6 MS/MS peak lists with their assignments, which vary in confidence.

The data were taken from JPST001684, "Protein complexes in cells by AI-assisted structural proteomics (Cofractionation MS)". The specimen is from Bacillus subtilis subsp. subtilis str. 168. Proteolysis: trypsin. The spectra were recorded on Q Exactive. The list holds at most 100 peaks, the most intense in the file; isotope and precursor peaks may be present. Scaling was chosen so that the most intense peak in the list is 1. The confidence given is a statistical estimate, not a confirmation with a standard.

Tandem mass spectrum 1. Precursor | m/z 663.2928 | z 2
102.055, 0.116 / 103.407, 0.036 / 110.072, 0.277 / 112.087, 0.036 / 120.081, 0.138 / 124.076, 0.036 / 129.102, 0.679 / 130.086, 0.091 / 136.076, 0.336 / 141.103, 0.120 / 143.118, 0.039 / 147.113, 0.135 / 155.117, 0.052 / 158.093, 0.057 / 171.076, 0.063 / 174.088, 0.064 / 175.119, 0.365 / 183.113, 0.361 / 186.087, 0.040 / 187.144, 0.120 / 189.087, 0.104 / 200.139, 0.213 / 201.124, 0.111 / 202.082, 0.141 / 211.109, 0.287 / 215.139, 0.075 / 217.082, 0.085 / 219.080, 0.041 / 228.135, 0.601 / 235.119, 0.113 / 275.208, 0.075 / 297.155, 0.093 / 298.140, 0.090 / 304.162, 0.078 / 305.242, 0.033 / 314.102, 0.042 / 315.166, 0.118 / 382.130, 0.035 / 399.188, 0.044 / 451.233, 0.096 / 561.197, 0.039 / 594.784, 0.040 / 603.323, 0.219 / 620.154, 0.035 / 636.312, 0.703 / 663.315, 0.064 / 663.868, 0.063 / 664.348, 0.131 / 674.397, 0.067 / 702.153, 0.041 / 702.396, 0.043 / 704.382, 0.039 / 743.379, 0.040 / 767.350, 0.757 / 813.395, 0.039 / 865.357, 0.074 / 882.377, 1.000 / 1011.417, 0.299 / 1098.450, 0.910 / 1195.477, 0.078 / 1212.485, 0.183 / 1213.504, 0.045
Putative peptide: INSEN[+0.9840]MGQFER, 0.99
Modified residues: deamidation on N5
Calculated monoisotopic mass: 1324.5718 Da
Assignments: 175.12 y1+, 304.16 y2+, 451.23 y3+, 636.31 y5+, 767.35 y6+, 882.38 y7+, 1011.42 y8+, 1098.45 y9+, 1212.49 y10+, 228.14 b2+, 315.17 b3+, 158.09 y1-NH3+, 865.36 y7-NH3+, 1195.48 y10-NH3+, 211.11 b2-NH3+, 297.16 b3-H2O+, 298.14 b3-NH3+, 200.14 a2+, 174.09 internal-NS-CO, 186.09 internal-GQ, 189.09 internal-SE-CO, 202.08 internal-NS, 217.08 internal-SE, 102.06 E immonium, 112.09 R-NH3 immonium, 120.08 F immonium

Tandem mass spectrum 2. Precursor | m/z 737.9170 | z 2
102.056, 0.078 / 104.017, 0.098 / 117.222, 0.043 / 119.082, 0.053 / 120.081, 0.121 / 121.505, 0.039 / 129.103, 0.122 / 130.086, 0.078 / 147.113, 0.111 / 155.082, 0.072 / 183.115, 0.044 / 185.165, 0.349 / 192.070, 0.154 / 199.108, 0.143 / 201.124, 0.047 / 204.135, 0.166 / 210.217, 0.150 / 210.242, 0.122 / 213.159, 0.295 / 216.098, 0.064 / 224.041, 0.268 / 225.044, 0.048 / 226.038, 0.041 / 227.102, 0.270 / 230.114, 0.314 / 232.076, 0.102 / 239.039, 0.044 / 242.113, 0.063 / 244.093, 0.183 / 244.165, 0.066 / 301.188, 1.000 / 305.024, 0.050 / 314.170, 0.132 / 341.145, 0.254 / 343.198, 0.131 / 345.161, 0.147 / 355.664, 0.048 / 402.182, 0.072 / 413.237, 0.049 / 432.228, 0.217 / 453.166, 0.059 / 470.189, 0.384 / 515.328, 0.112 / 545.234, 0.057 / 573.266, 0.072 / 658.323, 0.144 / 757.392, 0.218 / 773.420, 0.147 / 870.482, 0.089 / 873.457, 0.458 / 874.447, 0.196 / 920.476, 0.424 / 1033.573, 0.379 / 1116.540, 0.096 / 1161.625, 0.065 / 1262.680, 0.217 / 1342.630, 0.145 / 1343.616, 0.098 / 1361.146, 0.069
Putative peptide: VITQLFEENLVR[+14.0157], 0.40; VITQLFE[+14.0157]ENLVR, 0.20; VITQLFEE[+14.0157]NLVR, 0.20; none of these, 0.20
The peaks do not settle the modification site.
Assignments for the first candidate: 515.33 y4+, 773.42 y6+, 920.48 y7+, 1033.57 y8+, 1161.63 y9+, 1262.68 y10+, 213.16 b2+, 185.17 a2+, 343.20 internal-ITQ, 102.06 E immonium, 120.08 F immonium

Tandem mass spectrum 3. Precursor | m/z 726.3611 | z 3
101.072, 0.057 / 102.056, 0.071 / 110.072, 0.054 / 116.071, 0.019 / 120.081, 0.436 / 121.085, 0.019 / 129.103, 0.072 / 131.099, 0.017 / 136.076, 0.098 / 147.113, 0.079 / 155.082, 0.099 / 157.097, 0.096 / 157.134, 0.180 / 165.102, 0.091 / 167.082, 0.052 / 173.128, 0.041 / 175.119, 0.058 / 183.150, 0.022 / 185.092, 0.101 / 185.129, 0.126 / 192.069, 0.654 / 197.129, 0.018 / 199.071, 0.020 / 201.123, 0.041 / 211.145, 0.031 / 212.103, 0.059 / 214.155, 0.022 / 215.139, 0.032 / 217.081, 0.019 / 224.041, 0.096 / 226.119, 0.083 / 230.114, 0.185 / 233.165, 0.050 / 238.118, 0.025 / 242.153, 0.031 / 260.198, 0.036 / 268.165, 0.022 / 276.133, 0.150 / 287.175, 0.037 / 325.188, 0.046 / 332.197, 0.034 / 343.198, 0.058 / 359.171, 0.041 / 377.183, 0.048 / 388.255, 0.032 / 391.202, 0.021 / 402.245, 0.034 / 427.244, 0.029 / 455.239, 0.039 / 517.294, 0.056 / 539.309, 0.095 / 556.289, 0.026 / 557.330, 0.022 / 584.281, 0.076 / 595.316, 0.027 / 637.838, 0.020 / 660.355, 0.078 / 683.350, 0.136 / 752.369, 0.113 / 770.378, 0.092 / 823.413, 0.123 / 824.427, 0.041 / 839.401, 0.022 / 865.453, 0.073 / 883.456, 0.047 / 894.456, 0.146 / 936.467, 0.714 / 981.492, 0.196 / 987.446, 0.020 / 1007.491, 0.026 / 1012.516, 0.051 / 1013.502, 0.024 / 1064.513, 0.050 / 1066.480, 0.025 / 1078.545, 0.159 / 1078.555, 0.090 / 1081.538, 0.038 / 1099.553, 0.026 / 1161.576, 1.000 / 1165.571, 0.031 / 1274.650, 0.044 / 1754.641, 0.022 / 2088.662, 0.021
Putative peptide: FLGHEVSIESPSAYE[+14.0157]EQLK, 0.85; none of these, 0.15
Modified residues: methylation on E15
Calculated monoisotopic mass: 2176.0688 Da
Assignments: 147.11 y1+, 260.20 y2+, 388.26 y3+, 517.29 y4+, 660.36 y5+, 823.41 y6+, 894.46 y7+, 981.49 y8+, 1078.55 y9+, 1165.57 y10+, 455.24 b4+, 584.28 b5+, 683.35 b6+, 770.38 b7+, 883.46 b8+, 1012.52 b9+, 1099.55 b10+, 129.10 y1-H2O+, 752.37 b7-H2O+, 865.45 b8-H2O+, 1081.54 b10-H2O+, 1007.49 b18-NH3++, 233.17 a2+, 427.24 a4+, 556.29 a5+, 101.07 Q immonium, 102.06 E immonium, 110.07 H immonium, 120.08 F immonium, 136.08 Y immonium, 121.09 F immonium 13C

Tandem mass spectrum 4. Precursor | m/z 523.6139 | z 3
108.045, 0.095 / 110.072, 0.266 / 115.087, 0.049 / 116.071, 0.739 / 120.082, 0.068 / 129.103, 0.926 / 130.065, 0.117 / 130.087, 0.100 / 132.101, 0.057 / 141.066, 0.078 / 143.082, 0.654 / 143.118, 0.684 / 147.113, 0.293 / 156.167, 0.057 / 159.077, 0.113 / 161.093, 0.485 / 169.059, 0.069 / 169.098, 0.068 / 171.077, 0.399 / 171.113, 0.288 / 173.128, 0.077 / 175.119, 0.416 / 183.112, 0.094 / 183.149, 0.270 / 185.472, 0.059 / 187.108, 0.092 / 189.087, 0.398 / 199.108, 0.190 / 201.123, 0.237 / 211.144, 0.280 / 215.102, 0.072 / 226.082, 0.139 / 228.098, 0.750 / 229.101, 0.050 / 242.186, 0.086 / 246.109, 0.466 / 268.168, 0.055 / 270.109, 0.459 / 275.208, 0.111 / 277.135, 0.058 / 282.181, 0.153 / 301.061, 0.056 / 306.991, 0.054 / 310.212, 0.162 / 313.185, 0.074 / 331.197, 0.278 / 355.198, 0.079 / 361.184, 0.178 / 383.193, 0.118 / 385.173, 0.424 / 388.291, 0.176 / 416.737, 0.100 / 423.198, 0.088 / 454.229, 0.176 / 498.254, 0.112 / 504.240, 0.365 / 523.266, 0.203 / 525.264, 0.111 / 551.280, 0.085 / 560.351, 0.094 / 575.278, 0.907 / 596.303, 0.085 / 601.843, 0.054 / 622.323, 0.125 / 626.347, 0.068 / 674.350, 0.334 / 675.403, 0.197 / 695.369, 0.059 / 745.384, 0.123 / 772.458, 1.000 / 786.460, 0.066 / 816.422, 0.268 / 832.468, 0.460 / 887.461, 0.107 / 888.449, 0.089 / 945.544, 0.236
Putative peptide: LSVPGDIAAAVAE[+14.0157]ADR, 0.85; none of these, 0.15
Modified residues: methylation on E13
Calculated monoisotopic mass: 1567.8206 Da
Assignments: 175.12 y1+, 361.18 y3+, 504.24 y4+, 575.28 y5+, 674.35 y6+, 745.38 y7+, 816.42 y8+, 887.46 y9+, 201.12 b2+, 183.11 b2-H2O+, 282.18 b3-H2O+, 551.28 b6-H2O+, 173.13 a2+

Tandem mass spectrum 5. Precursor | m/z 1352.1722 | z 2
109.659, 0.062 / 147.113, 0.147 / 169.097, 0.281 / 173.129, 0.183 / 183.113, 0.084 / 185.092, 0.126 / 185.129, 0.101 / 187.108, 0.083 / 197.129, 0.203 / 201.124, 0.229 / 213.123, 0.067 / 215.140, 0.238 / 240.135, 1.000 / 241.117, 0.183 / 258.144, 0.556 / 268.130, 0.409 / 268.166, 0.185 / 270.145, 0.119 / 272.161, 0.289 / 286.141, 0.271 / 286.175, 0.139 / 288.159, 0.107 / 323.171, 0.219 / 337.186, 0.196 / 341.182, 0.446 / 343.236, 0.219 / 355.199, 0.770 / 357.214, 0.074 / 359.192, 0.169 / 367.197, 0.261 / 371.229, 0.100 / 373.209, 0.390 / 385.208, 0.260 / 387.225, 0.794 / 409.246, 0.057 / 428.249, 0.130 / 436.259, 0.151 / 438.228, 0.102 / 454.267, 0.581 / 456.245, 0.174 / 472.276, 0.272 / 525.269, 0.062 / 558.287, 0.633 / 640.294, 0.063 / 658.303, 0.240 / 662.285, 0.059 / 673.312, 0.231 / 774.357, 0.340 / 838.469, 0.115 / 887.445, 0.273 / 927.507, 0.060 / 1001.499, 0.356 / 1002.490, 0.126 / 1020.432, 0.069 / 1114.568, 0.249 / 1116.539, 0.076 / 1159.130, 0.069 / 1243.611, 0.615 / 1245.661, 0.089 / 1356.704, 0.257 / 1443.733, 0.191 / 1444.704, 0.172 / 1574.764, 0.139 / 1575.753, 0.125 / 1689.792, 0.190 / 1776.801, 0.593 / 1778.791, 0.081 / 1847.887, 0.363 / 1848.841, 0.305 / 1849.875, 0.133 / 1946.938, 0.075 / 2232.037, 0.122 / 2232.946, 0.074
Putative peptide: VSALTPSTVASDMSIELNLTDGNPE[+14.0157]K, 0.90
Modified residues: methylation on E25
Calculated monoisotopic mass: 2702.3320 Da
Assignments: 147.11 y1+, 387.23 y3+, 558.29 y5+, 673.31 y6+, 774.36 y7+, 887.45 y8+, 1001.50 y9+, 1114.57 y10+, 1243.61 y11+, 1356.70 y12+, 1443.73 y13+, 1574.76 y14+, 1689.79 y15+, 1776.80 y16+, 1847.89 y17+, 1946.94 y18+, 2232.04 y21+, 1116.54 y21++, 187.11 b2+, 258.14 b3+, 371.23 b4+, 472.28 b5+, 927.51 b10+, 272.16 y2-H2O+, 169.10 b2-H2O+, 240.14 b3-H2O+, 454.27 b5-H2O+, 838.47 b9-H2O+, 343.24 a4+, 173.13 internal-TV-CO, 183.11 internal-TV-H2O, 185.09 internal-PS, 185.13 internal-AL, 197.13 internal-LT-H2O, 201.12 internal-TV, 213.12 internal-PE[+14.0157]-CO, 215.14 internal-LT, 241.12 internal-PE[+14.0157], 268.13 internal-TPS-H2O, 268.17 internal-ALT-H2O, 286.14 internal-TPS, 286.18 internal-ALT, 359.19 internal-STVA, 373.21 internal-SALT, 385.21 internal-PSTV, 456.25 internal-PSTVA

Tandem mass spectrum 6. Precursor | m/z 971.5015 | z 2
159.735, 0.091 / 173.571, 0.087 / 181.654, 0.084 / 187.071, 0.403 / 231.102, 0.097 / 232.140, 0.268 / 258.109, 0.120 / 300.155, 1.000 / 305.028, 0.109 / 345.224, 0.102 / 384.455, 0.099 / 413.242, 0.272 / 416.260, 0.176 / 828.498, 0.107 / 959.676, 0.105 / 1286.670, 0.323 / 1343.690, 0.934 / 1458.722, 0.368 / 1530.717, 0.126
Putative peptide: GEILADGPSME[+14.0157]LGELALGR, 0.75; GEILADGPSMELGE[+14.0157]LALGR, 0.05; none of these, 0.20
The peaks do not settle the modification site.
Assignments for the first candidate: 232.14 y2+, 345.22 y3+, 416.26 y4+, 828.50 y8+, 1286.67 y12+, 1343.69 y13+, 1458.72 y14+, 187.07 b2+, 300.16 b3+, 413.24 b4+